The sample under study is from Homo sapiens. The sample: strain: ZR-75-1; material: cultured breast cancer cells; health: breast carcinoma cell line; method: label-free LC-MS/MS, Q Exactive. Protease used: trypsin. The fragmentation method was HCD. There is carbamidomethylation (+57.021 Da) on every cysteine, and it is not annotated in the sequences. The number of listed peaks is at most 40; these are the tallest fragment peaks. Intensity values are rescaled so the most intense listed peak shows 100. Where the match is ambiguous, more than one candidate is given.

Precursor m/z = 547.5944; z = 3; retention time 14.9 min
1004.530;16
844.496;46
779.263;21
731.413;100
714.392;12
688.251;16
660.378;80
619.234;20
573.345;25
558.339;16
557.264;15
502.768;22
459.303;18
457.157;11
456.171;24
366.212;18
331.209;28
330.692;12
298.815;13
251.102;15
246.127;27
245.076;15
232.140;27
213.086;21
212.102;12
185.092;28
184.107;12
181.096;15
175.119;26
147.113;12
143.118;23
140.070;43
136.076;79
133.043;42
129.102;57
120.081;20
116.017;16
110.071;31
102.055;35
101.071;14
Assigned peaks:
731.41 → y7
660.38 → y6
136.08 → immonium Y
844.50 → y8
133.04 → immonium C(cam)
102.06 → immonium E
331.21 → y3
232.14 → y2
175.12 → y1
573.35 → y5
456.17 → b4-H2O
502.77 → y9 2+
779.26 → b6-H2O
213.09 → b2-NH3
619.23 → b5-H2O
366.21 → y7 2+
459.30 → y4
1004.53 → y9
245.08 → int(ED)
101.07 → a1
330.69 → y6 2+
212.10 → b2-H2O
714.39 → y7-NH3
457.16 → b4-NH3
Proposed sequence: QTEDYCLASNKVGR
Conf.: near certain
Elemental formula: C67H109N21O25S; Calculated monoisotopic mass: 1639.7624 Da; Mass error: -0.6 ppm; Share of listed intensity explained: 67%; Cleavages seen: 9 of 13; Protein: Kunitz-type protease inhibitor 1 (SPINT1, O43278); Protein positions: 245-258; Residues whose order the peaks leave open: Q1-Y5